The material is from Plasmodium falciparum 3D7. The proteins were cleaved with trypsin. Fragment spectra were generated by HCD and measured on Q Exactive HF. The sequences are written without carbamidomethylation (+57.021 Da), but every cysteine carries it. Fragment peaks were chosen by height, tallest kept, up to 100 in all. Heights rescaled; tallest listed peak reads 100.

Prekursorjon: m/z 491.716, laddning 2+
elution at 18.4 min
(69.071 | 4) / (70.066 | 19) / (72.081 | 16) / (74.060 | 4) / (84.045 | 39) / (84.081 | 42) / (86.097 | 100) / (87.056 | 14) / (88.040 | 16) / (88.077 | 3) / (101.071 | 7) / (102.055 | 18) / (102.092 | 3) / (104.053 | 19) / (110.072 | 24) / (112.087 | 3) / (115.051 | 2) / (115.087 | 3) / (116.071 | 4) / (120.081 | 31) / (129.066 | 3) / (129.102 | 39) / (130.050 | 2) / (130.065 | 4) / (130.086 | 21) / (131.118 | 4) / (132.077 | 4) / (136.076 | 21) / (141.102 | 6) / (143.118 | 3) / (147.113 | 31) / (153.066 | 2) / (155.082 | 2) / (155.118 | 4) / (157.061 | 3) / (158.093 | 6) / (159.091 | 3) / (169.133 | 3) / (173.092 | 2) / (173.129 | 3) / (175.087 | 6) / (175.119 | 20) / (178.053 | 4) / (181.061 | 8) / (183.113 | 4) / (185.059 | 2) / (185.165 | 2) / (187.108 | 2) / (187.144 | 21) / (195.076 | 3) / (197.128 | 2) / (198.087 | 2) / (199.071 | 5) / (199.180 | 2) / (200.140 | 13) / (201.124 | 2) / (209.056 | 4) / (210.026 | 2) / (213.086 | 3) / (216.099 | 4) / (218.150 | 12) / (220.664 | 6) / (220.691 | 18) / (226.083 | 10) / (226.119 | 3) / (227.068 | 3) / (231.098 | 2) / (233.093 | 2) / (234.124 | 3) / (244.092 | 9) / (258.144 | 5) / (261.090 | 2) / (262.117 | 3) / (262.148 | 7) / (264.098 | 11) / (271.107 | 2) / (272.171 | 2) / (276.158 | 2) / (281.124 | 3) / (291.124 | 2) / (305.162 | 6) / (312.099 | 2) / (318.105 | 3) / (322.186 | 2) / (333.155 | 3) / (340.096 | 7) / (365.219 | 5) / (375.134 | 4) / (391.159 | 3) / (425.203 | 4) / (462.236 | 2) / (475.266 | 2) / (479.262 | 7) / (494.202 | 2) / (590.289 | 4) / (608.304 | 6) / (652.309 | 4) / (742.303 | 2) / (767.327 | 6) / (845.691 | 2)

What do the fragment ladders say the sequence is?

The precursor at m/z 491.716, charge 2+, has a neutral mass of 981.417 Da.

The y series is read from the C-terminus and starts from water plus a proton (19.018):
y1 147.113: +128.095 = K
y2 218.150: +71.037 = A
y3 365.219: +147.069 = F
y4 479.262: +114.043 = N
y5 608.304: +129.042 = E
Going from the last y ion to the whole peptide (MH+): 374.12 = a gap that this step does not resolve

The b ions, taken from the N-terminus, build up from a proton (1.007):
b2 244.092: +243.085 = tentatively D + Q, or E + N, or G + W, order unknown
b3 375.134: +131.042 = M

Combined: {243.085}MENFAK. These steps give only the mass of each gap.

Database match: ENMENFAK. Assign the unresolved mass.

The gap of 243.085 is EN, calculated 243.086.
Whole peptide: calculated 981.423 Da, measured 981.417.

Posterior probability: 0.99
Ion assignments: y_1 (147.113), y_2 (218.150), y_3 (365.219), y_4 (479.262), y_5 (608.304), b_2 (244.092), b_3 (375.134), y_1-18 (129.102), y_1-17 (130.086), y_2-18 (200.140), y_2-17 (201.124), y_4-17 (462.236), y_5-18 (590.289), b_2-18 (226.083), b_2-17 (227.068), a_1 (102.055), a_2 (216.099), NFA internal (333.155), ENF internal (391.159), imm(E-18) (84.045), imm(K-17) (84.081), imm(N) (87.056), imm(M) (104.053), imm(F) (120.081)